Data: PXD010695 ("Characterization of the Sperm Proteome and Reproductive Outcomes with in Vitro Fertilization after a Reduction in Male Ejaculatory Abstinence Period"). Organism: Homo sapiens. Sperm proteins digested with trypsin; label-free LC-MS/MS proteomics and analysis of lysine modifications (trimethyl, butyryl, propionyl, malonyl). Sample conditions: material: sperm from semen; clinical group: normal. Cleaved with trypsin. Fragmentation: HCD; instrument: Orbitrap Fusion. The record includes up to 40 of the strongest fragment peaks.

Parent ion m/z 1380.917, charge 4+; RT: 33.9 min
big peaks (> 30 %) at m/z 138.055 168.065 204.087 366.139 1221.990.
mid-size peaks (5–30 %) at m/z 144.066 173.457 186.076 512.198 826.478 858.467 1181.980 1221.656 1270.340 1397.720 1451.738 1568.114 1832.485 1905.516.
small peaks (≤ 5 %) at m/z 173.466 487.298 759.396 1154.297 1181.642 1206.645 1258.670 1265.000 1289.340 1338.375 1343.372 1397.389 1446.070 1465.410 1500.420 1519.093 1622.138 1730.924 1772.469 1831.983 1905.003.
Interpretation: none found
Precursor neutral mass: 5519.639 Da